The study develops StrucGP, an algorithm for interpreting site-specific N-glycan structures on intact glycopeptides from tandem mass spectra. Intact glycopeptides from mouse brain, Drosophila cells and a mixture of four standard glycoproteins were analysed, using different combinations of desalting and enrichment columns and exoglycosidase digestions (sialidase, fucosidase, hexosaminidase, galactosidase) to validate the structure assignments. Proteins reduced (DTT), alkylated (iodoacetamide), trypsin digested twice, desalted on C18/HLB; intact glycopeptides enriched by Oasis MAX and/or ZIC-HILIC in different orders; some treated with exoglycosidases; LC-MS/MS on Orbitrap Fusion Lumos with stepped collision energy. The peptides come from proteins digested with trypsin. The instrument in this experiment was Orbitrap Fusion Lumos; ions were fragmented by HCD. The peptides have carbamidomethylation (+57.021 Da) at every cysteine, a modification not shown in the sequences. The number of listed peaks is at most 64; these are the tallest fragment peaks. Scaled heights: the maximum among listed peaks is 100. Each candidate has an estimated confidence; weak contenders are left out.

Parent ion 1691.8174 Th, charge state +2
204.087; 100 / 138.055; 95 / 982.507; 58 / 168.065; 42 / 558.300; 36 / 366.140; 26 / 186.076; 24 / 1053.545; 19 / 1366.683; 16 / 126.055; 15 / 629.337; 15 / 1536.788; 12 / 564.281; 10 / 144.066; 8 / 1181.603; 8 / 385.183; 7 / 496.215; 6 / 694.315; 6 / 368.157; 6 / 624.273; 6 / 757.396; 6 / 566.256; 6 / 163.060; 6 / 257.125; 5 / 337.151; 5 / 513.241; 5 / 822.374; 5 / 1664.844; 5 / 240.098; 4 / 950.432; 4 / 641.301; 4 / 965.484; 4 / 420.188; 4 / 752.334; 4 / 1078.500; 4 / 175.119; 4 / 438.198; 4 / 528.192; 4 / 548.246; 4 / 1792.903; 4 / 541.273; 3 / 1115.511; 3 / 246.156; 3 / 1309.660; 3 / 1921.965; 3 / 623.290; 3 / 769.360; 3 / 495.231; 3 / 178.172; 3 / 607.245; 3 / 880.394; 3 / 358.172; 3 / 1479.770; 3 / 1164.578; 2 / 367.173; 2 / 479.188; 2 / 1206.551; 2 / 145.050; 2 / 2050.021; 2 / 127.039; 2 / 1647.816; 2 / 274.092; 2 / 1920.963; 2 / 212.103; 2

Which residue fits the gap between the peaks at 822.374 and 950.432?
A gap of 128.058 fits glutamine (Q), residue mass 128.059.

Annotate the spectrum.
y1 +R (175.119), y2 +A (246.156), y5 +PSQ (558.300), y6 +A (629.337), y7 +Q (757.396), y9 +PQ (982.507), y10 +A (1053.545), y11 +Q (1181.603), y12 +Q (1309.660), y13 +G (1366.683), y14 +L (1479.770), y15 +G (1536.788), y16 +Q (1664.844), y17 +Q (1792.903), y18 +Q (1920.963), b3 +[Gln->pyro-Glu]-QPQ (337.151), b4 +T (438.198), b5 +Q (566.256), b6 +Q (694.315), b7 +Q (822.374), b8 +Q (950.432), b9 +Q (1078.500), b10 +Q (1206.551), y5-NH3 (541.273), y9-NH3 (965.484), y11-NH3 (1164.578), y16-NH3 (1647.816), b4-H2O (420.188), b5-H2O (548.246), QTQ internal (358.172), QQQ internal (385.183), QQQQ internal (513.241), y18 13C (1921.965)

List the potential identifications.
{"[Gln->pyro-Glu]-QPQTQQQQQQQQQQQGLGQQAPQQAPSQAR": "99%"}

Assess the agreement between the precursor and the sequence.
Calculated m/z 1691.8152 implies an error of +1.3 ppm.

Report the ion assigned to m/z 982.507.
At m/z 982.507 the ion is y9, which denotes the last 9 residues (PQQAPSQAR), charge 1+.